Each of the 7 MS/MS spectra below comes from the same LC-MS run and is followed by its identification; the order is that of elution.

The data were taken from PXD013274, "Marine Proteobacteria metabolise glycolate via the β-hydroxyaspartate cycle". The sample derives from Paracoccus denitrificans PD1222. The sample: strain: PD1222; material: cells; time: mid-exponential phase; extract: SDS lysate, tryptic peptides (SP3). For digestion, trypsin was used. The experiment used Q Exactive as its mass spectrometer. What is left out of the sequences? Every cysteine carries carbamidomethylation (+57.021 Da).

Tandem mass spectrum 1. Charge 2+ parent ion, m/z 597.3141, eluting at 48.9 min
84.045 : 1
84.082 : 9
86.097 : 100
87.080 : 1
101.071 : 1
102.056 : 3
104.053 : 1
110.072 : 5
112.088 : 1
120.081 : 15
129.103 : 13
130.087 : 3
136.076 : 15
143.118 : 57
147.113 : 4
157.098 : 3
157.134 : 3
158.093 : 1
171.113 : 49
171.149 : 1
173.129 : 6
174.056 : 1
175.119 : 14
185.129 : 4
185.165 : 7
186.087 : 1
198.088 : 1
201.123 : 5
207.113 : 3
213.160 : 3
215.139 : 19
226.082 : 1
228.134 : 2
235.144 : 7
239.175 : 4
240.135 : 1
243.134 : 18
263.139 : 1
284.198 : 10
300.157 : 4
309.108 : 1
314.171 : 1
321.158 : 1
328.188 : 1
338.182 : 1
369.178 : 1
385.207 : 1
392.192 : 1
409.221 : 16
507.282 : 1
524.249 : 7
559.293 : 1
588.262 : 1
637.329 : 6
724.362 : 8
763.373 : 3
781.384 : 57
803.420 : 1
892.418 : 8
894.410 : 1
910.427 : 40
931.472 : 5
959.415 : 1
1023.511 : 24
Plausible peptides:
1. AVIEGSLDAYR (confidence 99%)
Assigned peaks:
84.045 : 1 imm(E-H2O)
84.082 : 9 ?
86.097 : 100 imm(L/I)
87.080 : 1 ?
101.071 : 1 ?
102.056 : 3 imm(E)
104.053 : 1 ?
110.072 : 5 ?
112.088 : 1 imm(R-NH3)
120.081 : 15 ?
129.103 : 13 ?
130.087 : 3 ?
136.076 : 15 imm(Y)
143.118 : 57 a2
147.113 : 4 ?
157.098 : 3 ?
157.134 : 3 ?
158.093 : 1 y1-NH3
171.113 : 49 b2
171.149 : 1 ?
173.129 : 6 int(SL-CO)
174.056 : 1 ?
175.119 : 14 y1
185.129 : 4 ?
185.165 : 7 int(VI-CO)
186.087 : 1 ?
198.088 : 1 ?
201.123 : 5 int(SL)
207.113 : 3 ?
213.160 : 3 int(VI)
215.139 : 19 int(IE-CO)
226.082 : 1 ?
228.134 : 2 ?
235.144 : 7 ?
239.175 : 4 ?
240.135 : 1 ?
243.134 : 18 int(IE)
263.139 : 1 ?
284.198 : 10 b3
300.157 : 4 int(IEG)
309.108 : 1 ?
314.171 : 1 ?
321.158 : 1 y2-NH3
328.188 : 1 ?
338.182 : 1 y2
369.178 : 1 ?
385.207 : 1 ?
392.192 : 1 y3-NH3
409.221 : 16 y3
507.282 : 1 ?
524.249 : 7 y4
559.293 : 1 ?
588.262 : 1 ?
637.329 : 6 y5
724.362 : 8 y6
763.373 : 3 y7-H2O
781.384 : 57 y7
803.420 : 1 ?
892.418 : 8 y8-H2O
894.410 : 1 ?
910.427 : 40 y8
931.472 : 5 ?
959.415 : 1 ?
1023.511 : 24 y9

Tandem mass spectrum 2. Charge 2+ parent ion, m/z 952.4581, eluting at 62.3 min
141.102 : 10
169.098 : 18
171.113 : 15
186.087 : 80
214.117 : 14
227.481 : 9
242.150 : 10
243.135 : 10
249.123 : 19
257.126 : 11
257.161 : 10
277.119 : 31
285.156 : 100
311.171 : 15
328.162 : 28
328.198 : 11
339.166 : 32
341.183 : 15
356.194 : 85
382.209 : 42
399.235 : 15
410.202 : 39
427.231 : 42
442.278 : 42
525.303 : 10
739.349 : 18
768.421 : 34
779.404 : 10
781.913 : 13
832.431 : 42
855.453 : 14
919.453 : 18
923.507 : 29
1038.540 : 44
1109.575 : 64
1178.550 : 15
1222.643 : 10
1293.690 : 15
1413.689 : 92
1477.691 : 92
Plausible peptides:
1. ANVAAPAMMQSPM(ox)LDAAAK (confidence 90%)
Assigned peaks:
141.102 : 10 int(AP-CO)
169.098 : 18 int(AP)
171.113 : 15 int(VA)
186.087 : 80 b2
214.117 : 14 int(NV)
227.481 : 9 ?
242.150 : 10 int(VAA)
243.135 : 10 ?
249.123 : 19 ?
257.126 : 11 ?
257.161 : 10 a3
277.119 : 31 ?
285.156 : 100 b3
311.171 : 15 int(AAPA)
328.162 : 28 ?
328.198 : 11 a4
339.166 : 32 b4-NH3
341.183 : 15 ?
356.194 : 85 b4
382.209 : 42 ?
399.235 : 15 a5
410.202 : 39 b5-NH3
427.231 : 42 b5
442.278 : 42 ?
525.303 : 10 ?
739.349 : 18 y14++
768.421 : 34 y8-CH4SO
779.404 : 10 ?
781.913 : 13 ?
832.431 : 42 y8
855.453 : 14 y9-CH4SO
919.453 : 18 y9
923.507 : 29 ?
1038.540 : 44 ?
1109.575 : 64 ?
1178.550 : 15 y11
1222.643 : 10 ?
1293.690 : 15 ?
1413.689 : 92 y14-CH4SO
1477.691 : 92 y14

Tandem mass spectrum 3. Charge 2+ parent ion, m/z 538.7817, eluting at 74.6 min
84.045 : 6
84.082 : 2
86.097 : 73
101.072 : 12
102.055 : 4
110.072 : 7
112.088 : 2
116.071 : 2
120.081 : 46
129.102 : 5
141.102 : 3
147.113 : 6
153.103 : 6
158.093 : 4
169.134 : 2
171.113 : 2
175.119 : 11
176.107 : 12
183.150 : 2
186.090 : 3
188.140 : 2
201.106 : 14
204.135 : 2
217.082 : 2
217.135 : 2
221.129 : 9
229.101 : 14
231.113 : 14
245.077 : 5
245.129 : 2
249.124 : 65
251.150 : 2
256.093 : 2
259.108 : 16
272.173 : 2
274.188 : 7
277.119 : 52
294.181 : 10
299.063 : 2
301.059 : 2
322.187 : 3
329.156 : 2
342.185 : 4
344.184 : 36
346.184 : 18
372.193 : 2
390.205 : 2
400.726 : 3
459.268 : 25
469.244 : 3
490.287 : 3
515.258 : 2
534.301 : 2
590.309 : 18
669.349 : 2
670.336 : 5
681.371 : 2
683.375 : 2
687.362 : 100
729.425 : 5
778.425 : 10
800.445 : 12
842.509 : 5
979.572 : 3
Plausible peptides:
1. EFLPMIGNR (confidence 99%)
Assigned peaks:
84.045 : 6 imm(E-H2O)
84.082 : 2 ?
86.097 : 73 imm(L/I)
101.072 : 12 ?
102.055 : 4 a1
110.072 : 7 ?
112.088 : 2 imm(R-NH3)
116.071 : 2 ?
120.081 : 46 imm(F)
129.102 : 5 ?
141.102 : 3 ?
147.113 : 6 ?
153.103 : 6 ?
158.093 : 4 y1-NH3
169.134 : 2 ?
171.113 : 2 int(IG)
175.119 : 11 y1
176.107 : 12 ?
183.150 : 2 ?
186.090 : 3 ?
188.140 : 2 ?
201.106 : 14 int(PM-CO)
204.135 : 2 ?
217.082 : 2 ?
217.135 : 2 ?
221.129 : 9 ?
229.101 : 14 int(PM)
231.113 : 14 ?
245.077 : 5 ?
245.129 : 2 ?
249.124 : 65 a2
251.150 : 2 ?
256.093 : 2 ?
259.108 : 16 b2-H2O
272.173 : 2 ?
274.188 : 7 ?
277.119 : 52 b2
294.181 : 10 ?
299.063 : 2 ?
301.059 : 2 ?
322.187 : 3 ?
329.156 : 2 y3-NH3
342.185 : 4 int(LPM)
344.184 : 36 y6++
346.184 : 18 y3
372.193 : 2 b3-H2O
390.205 : 2 b3
400.726 : 3 y7++
459.268 : 25 y4
469.244 : 3 b4-H2O
490.287 : 3 ?
515.258 : 2 ?
534.301 : 2 ?
590.309 : 18 y5
669.349 : 2 ?
670.336 : 5 y6-NH3
681.371 : 2 ?
683.375 : 2 ?
687.362 : 100 y6
729.425 : 5 ?
778.425 : 10 ?
800.445 : 12 y7
842.509 : 5 ?
979.572 : 3 ?

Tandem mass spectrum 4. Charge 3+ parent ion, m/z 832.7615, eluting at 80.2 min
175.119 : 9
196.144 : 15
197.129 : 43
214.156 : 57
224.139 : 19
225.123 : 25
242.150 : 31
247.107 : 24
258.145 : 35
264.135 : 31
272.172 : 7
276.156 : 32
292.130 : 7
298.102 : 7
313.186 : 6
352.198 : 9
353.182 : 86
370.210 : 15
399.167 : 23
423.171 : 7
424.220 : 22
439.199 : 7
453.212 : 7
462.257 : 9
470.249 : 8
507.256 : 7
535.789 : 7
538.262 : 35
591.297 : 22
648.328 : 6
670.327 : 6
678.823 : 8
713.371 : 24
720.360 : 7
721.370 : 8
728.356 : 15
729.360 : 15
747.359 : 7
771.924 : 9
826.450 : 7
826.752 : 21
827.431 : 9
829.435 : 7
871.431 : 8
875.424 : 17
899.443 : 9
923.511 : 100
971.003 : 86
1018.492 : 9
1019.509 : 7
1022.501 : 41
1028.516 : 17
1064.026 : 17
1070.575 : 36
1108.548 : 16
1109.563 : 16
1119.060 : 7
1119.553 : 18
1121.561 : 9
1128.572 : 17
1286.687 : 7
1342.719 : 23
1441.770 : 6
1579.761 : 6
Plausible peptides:
1. QLQADPWDTVGSKFPIGSVHTGR (confidence 99%)
Assigned peaks:
175.119 : 9 y1
196.144 : 15 ?
197.129 : 43 ?
214.156 : 57 a2
224.139 : 19 b2-H2O
225.123 : 25 b2-NH3
242.150 : 31 b2
247.107 : 24 ?
258.145 : 35 int(TVG)
264.135 : 31 ?
272.172 : 7 ?
276.156 : 32 y5-H2O++
292.130 : 7 ?
298.102 : 7 ?
313.186 : 6 int(LQA)
352.198 : 9 b3-H2O
353.182 : 86 b3-NH3
370.210 : 15 b3
399.167 : 23 int(DPW)
423.171 : 7 ?
424.220 : 22 b4-NH3
439.199 : 7 ?
453.212 : 7 ?
462.257 : 9 y9++
470.249 : 8 y4
507.256 : 7 ?
535.789 : 7 y10++
538.262 : 35 b5-H2O
591.297 : 22 ?
648.328 : 6 ?
670.327 : 6 ?
678.823 : 8 ?
713.371 : 24 y7
720.360 : 7 ?
721.370 : 8 ?
728.356 : 15 ?
729.360 : 15 ?
747.359 : 7 ?
771.924 : 9 y15++
826.450 : 7 y8
826.752 : 21 parent-H2O+++
827.431 : 9 ?
829.435 : 7 y16++
871.431 : 8 ?
875.424 : 17 ?
899.443 : 9 ?
923.511 : 100 y9
971.003 : 86 y18++
1018.492 : 9 ?
1019.509 : 7 y19-H2O++
1022.501 : 41 ?
1028.516 : 17 y19++
1064.026 : 17 y20++
1070.575 : 36 y10
1108.548 : 16 ?
1109.563 : 16 ?
1119.060 : 7 y21-H2O++
1119.553 : 18 y21-NH3++
1121.561 : 9 ?
1128.572 : 17 ?
1286.687 : 7 ?
1342.719 : 23 y13
1441.770 : 6 y14
1579.761 : 6 ?

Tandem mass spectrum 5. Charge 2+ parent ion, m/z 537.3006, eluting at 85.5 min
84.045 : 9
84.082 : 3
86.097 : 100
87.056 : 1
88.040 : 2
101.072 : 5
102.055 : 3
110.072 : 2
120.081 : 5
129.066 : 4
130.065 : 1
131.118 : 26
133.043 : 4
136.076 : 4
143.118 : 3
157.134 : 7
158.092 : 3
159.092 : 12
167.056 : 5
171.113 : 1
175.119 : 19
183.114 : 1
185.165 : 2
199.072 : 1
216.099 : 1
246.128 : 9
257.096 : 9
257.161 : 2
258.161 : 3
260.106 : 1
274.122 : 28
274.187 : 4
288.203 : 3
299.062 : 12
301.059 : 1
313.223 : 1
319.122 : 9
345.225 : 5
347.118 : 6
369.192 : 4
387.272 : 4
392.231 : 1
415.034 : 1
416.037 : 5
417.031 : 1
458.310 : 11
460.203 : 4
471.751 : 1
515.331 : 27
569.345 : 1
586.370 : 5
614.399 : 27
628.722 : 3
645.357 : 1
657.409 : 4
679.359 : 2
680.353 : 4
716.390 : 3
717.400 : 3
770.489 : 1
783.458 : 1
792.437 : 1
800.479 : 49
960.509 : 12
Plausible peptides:
1. ICWVGLGIR (confidence 99%)
Assigned peaks:
84.045 : 9 ?
84.082 : 3 ?
86.097 : 100 imm(L/I)
87.056 : 1 ?
88.040 : 2 ?
101.072 : 5 ?
102.055 : 3 ?
110.072 : 2 ?
120.081 : 5 ?
129.066 : 4 ?
130.065 : 1 ?
131.118 : 26 ?
133.043 : 4 imm(C(cam))
136.076 : 4 ?
143.118 : 3 int(GL-CO)
157.134 : 7 ?
158.092 : 3 y1-NH3
159.092 : 12 imm(W)
167.056 : 5 ?
171.113 : 1 int(GL)
175.119 : 19 y1
183.114 : 1 ?
185.165 : 2 ?
199.072 : 1 ?
216.099 : 1 ?
246.128 : 9 a2
257.096 : 9 ?
257.161 : 2 ?
258.161 : 3 ?
260.106 : 1 ?
274.122 : 28 b2
274.187 : 4 ?
288.203 : 3 y2
299.062 : 12 ?
301.059 : 1 ?
313.223 : 1 ?
319.122 : 9 int(CW-CO)
345.225 : 5 y3
347.118 : 6 int(CW)
369.192 : 4 ?
387.272 : 4 ?
392.231 : 1 y7-NH3++
415.034 : 1 ?
416.037 : 5 ?
417.031 : 1 ?
458.310 : 11 y4
460.203 : 4 b3
471.751 : 1 ?
515.331 : 27 y5
569.345 : 1 ?
586.370 : 5 ?
614.399 : 27 y6
628.722 : 3 ?
645.357 : 1 ?
657.409 : 4 ?
679.359 : 2 ?
680.353 : 4 ?
716.390 : 3 ?
717.400 : 3 ?
770.489 : 1 ?
783.458 : 1 y7-NH3
792.437 : 1 ?
800.479 : 49 y7
960.509 : 12 y8

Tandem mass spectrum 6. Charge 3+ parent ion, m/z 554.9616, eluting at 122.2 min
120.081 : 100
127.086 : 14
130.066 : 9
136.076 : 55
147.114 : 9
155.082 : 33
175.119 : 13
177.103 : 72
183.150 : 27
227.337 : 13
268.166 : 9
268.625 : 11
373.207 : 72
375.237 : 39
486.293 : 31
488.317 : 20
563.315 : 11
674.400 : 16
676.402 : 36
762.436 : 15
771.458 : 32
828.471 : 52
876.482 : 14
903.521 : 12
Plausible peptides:
1. GFDTFGPIGPWLVTR (confidence 90%)
Assigned peaks:
120.081 : 100 imm(F)
127.086 : 14 int(GP-CO)
130.066 : 9 ?
136.076 : 55 ?
147.114 : 9 ?
155.082 : 33 int(GP)
175.119 : 13 y1
177.103 : 72 a2
183.150 : 27 ?
227.337 : 13 ?
268.166 : 9 int(GPI)
268.625 : 11 ?
373.207 : 72 ?
375.237 : 39 y3
486.293 : 31 ?
488.317 : 20 y4
563.315 : 11 ?
674.400 : 16 y5
676.402 : 36 ?
762.436 : 15 ?
771.458 : 32 y6
828.471 : 52 y7
876.482 : 14 ?
903.521 : 12 ?
Probable co-eluting peptide: KSVFTLLNYILPEK (3+, m/z 555.66): y1 147.114, y3 373.207, y4 486.293, b5 563.315, b6 676.402, y6 762.436, y7 876.482

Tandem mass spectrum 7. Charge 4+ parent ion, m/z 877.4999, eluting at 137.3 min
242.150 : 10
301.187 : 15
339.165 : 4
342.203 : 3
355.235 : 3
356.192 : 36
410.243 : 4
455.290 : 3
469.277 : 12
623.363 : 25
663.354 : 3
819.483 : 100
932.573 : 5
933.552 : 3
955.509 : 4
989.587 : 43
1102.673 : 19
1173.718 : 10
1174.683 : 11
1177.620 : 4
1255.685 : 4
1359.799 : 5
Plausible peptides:
1. NLQILEVLASEGRPLTATEINAALGLPVPTIHR (confidence 90%)
Assigned peaks:
242.150 : 10 int(LQ)
301.187 : 15 ?
339.165 : 4 b3-NH3
342.203 : 3 int(LEV)
355.235 : 3 int(LQI)
356.192 : 36 b3
410.243 : 4 y7++
455.290 : 3 ?
469.277 : 12 b4
623.363 : 25 y5
663.354 : 3 ?
819.483 : 100 y7
932.573 : 5 y8
933.552 : 3 ?
955.509 : 4 ?
989.587 : 43 y9
1102.673 : 19 y10
1173.718 : 10 y11
1174.683 : 11 ?
1177.620 : 4 ?
1255.685 : 4 ?
1359.799 : 5 ?